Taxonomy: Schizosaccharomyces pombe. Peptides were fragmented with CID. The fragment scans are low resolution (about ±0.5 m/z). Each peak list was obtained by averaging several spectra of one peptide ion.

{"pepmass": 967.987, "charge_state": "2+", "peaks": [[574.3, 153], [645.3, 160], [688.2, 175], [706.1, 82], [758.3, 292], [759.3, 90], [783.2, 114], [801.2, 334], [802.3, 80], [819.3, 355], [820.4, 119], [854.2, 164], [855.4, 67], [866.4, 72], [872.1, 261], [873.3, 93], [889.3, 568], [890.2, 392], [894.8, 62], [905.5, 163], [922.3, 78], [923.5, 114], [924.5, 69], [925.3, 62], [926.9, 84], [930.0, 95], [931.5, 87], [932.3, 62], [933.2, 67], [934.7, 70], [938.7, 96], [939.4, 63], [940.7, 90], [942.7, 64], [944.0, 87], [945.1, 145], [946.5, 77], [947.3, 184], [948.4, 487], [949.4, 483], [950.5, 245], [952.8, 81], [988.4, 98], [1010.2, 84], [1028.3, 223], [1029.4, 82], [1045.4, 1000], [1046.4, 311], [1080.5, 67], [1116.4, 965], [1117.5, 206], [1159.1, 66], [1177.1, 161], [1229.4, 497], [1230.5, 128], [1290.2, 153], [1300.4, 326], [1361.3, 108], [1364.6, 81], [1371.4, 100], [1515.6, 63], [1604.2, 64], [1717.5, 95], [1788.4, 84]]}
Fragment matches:
- y5, 574.3
- y6, 645.3
- b9-H2O, 688.2
- b9, 706.1
- y7, 758.3
- y7+i, 759.3
- b10-H2O, 801.2
- b10-H2O+i, 802.3
- b10, 819.3
- b10+i, 820.4
- b11-H2O or y8-NH3, 872.1
- y8, 889.3
- y20^2, 939.4
- b12, 947.3
- y9, 988.4
- b13-H2O or y10-NH3, 1028.3
- y10, 1045.4
- y11, 1116.4
- y11+i, 1117.5
- y12, 1229.4
- y12+i, 1230.5
- y13, 1300.4
- b16, 1361.3
- y14, 1371.4
- y16, 1515.6
- b19, 1717.5
Potential peptides:
  GMGSSGSAAIAGVMLANEIAK [high, 99%]
PTMs: none | Formula: C80H139N23O28S2 | Calculated mass: 1933.9601 Da | Backbone bonds with an ion: 13 of 20 | Source protein: Homoserine kinase (thr1, O43056) | Taxon: Schizosaccharomyces pombe